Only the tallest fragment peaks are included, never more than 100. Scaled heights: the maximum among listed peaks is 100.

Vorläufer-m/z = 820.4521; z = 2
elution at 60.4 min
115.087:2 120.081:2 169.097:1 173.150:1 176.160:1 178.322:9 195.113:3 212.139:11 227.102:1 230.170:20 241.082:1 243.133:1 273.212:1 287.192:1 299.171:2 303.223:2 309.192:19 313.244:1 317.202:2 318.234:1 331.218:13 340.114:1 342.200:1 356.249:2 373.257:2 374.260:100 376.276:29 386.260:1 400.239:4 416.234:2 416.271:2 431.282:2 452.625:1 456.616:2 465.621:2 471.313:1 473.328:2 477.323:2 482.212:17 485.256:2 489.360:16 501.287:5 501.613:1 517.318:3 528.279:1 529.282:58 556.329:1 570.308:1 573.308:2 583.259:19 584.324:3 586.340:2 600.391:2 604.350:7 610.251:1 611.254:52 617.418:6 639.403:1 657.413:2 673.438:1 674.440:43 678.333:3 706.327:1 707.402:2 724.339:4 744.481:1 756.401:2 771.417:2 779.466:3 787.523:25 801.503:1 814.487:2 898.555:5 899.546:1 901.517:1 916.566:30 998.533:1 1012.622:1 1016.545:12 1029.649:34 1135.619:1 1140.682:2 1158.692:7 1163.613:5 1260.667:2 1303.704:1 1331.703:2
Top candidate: (tmt)-TC(triox)EIEIGQLK(tmt)
Confidence: high, 90%
Calculated monoisotopic mass: 1638.8904 Da; Precursor mass error: -0.5 ppm; Share of listed intensity explained: 51%; Bond coverage: 9 of 9; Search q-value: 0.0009; Protein: Titin (Ttn, A2ASS6); Protein positions: 29306-29315; Taxon: Mus musculus; Neutral mass: 1638.890 Da; Order taken from the database: none
Interpreted peaks: [(611.254, "b3"), (674.440, "y4"), (1029.649, "y7"), (916.566, "y6"), (376.276, "y1"), (787.523, "y5"), (230.170, "tag ion"), (583.259, "a3"), (482.212, "b2"), (489.360, "y2"), (331.218, "b1"), (1158.692, "y8"), (617.418, "y3"), (898.555, "y6-18"), (724.339, "b4"), (303.223, "a1"), (600.391, "y3-17"), (657.413, "y4-17"), (1140.682, "y8-18"), (299.171, "int. IGQ"), (1012.622, "y7-17"), (899.546, "y6-17"), (243.133, "int. EI"), (706.327, "b4-18")]

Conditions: Derived from Mus musculus. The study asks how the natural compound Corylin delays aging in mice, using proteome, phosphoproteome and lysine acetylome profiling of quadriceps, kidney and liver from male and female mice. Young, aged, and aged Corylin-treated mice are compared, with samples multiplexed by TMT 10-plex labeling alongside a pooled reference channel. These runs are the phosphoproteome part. Conditions of this sample: strain: C57BL/6J; material: quadriceps muscle; extract: TiO2 phosphopeptide enrichment (acetyl-lysine flow-through); sex: male; mixed groups: young, aged, aged + Corylin, pooled reference. Digested with trypsin. Spectra were acquired on Orbitrap Fusion Lumos.